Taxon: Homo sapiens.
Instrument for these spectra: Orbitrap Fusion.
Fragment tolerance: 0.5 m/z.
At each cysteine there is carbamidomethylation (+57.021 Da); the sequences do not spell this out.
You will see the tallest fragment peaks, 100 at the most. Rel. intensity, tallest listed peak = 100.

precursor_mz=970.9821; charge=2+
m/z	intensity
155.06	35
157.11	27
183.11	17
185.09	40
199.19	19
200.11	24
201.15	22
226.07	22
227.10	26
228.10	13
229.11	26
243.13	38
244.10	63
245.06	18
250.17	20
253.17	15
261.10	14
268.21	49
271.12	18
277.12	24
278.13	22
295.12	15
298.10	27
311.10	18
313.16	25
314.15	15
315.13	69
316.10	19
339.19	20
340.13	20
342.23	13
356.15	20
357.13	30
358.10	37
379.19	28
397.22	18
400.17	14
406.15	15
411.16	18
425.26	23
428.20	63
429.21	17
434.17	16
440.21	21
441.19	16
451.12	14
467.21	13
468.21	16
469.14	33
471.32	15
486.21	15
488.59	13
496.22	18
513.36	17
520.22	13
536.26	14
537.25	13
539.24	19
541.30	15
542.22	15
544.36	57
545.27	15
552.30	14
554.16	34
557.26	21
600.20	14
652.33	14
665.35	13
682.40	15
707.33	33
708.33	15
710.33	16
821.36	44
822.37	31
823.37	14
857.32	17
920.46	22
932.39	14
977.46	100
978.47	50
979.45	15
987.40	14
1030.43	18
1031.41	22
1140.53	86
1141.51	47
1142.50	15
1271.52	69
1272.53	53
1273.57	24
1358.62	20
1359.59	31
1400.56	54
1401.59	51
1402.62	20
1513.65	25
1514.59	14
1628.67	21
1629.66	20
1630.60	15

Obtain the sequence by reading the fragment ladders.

The neutral mass calculated from the precursor m/z 970.9821 and charge 2+ is 1939.950 Da.

Reading the y ions from the C-terminus, with water plus a proton (19.018) as the start:
y? 155.06: +136.04 = residues not identified by this step
y? 268.21: +113.15 = L/I
y? 397.22: +129.01 = E
y? 544.36: +147.14 = F
y? 707.33: +162.97 = Y
y? 821.36: +114.03 = N
y? 920.46: +99.10 = V
y? 977.46: +57.00 = G
y? 1140.53: +163.07 = Y
y? 1271.52: +130.99 = M
y? 1400.56: +129.04 = E
y? 1513.65: +113.09 = L/I
y? 1628.67: +115.02 = D
From the end of the y ladder to the whole peptide (MH+): 312.29 = possibly R + R

b ions in order from the N-terminus, measured from a proton (1.007):
b2 185.09: +184.08 = possibly A + L/I, or P + S (order not shown)
b3 313.16: +128.07 = K/Q
b4 428.20: +115.04 = D
b5 541.30: +113.10 = L/I

From these steps alone: [184.08 Da](K/Q)DLEMYGVNYFEL[136.04 Da]. L stands for leucine or isoleucine, which have the same mass.

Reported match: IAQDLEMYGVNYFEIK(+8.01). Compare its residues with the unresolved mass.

IA weighs 184.121, for the gap of 184.08.
K(+8.01) weighs 136.109, for the gap of 136.04.
Peptide mass: 1939.948 Da (calculated).

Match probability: 99%
Explained peaks: y1 +K(+8.01) at 155.06 | y2 +I at 268.21 | y3 +E at 397.22 | y4 +F at 544.36 | y5 +Y at 707.33 | y6 +N at 821.36 | y7 +V at 920.46 | y8 +G at 977.46 | y9 +Y at 1140.53 | y10 +M at 1271.52 | y11 +E at 1400.56 | y12 +L at 1513.65 | y13 +D at 1628.67 | b2 +IA at 185.09 | b3 +Q at 313.16 | b4 +D at 428.20 | b5 +L at 541.30 | y2-H2O at 250.17 | y3-H2O at 379.19 | b3-H2O at 295.12 | b4-NH3 at 411.16 | b6-H2O at 652.33 | a2 at 157.11 | a4 at 400.17 | b4 13C at 429.21 | y4 13C at 545.27 | y5 13C at 708.33 | y8 13C at 978.47 | y9 13C at 1141.51 | y10 13C at 1272.53 | y11 13C at 1401.59 | y12 13C at 1514.59 | y13 13C at 1629.66